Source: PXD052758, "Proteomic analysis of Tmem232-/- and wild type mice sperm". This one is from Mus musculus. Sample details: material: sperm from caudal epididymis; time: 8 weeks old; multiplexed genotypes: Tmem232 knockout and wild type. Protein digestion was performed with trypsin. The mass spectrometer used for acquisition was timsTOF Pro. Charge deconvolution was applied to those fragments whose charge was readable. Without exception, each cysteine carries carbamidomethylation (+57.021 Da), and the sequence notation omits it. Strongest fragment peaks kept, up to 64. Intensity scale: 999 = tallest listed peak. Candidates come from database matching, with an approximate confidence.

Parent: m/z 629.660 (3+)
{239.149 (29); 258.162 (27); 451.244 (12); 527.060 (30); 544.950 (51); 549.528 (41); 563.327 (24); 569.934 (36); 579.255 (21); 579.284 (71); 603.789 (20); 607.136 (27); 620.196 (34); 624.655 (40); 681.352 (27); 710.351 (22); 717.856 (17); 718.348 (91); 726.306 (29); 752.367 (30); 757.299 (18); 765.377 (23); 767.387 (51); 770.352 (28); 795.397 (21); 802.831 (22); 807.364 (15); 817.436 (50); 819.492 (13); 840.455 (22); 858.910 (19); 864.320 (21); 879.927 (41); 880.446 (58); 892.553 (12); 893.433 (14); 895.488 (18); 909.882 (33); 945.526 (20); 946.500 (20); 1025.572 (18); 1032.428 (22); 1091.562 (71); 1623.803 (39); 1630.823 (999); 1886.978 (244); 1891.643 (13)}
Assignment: KQPVEVDRDQLEQFR (prob. 99%)
PTMs: none
Monoisotopic mass: 1885.9646 Da
Explained intensity: 60%
Bond coverage: 7 of 14
Source protein: Carbonic anhydrase 5B, mitochondrial (Ca5b, Q9QZA0)
Precursor neutral mass: 1885.958 Da
Fragment annotation: 239.149 (b2-H2O), 579.284 (y4), 603.789 (y9^2+), 710.351 (b12-H2O^2+), 717.856 (y11^2+), 767.387 (y12^2+), 879.927 (y14^2+), 1091.562 (y8), 1630.823 (y13), 1886.978 (parent)